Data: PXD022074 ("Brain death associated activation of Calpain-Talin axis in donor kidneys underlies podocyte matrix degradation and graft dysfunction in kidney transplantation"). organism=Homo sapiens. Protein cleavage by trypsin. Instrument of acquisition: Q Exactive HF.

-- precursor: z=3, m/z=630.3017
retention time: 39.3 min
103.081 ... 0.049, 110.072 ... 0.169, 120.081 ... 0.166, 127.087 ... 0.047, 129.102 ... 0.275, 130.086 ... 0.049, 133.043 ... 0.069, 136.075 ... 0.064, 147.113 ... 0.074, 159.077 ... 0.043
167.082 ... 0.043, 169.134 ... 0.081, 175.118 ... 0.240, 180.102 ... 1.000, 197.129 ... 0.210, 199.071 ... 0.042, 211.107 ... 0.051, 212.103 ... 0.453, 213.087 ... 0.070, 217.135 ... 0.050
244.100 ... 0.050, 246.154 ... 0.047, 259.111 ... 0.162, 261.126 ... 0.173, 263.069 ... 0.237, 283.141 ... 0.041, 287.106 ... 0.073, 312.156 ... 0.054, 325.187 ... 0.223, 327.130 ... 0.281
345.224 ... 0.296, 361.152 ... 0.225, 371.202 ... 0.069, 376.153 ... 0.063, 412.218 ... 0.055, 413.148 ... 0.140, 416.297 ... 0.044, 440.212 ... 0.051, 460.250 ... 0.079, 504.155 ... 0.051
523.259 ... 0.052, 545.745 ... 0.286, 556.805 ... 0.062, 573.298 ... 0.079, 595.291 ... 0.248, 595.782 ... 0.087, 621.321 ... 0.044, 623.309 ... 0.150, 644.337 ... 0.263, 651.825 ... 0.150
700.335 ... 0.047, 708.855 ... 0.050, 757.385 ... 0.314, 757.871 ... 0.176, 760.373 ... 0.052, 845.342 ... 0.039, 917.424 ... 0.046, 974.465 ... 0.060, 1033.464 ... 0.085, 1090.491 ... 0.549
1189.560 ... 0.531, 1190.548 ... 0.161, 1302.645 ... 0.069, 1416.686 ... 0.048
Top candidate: IM[Oxidation]DPNIVGSE[Carbamidomethyl]HYDVAR - moderate, 70%
Peak labels: 175.118 [y1], 246.154 [y2], 345.224 [y3], 460.250 [y4], 623.309 [y5], 312.156 [y5 2+], 760.373 [y6], 1033.464 [y8], 1090.491 [y9], 545.745 [y9 2+], 1189.560 [y10], 595.291 [y10 2+], 1302.645 [y11], 651.825 [y11 2+], 1416.686 [y12], 708.855 [y12 2+], 757.385 [y13 2+], 261.126 [b2], 376.153 [b3], 700.335 [b6], 197.129 [b2-CH4SO], 212.103 [int. PN], 213.087 [int. DP], 263.069 [int. M[Oxidation]D], 325.187 [int. PNI], 327.130 [int. DPN], 440.212 [int. DPNI], 110.072 [imm. H], 136.075 [imm. Y]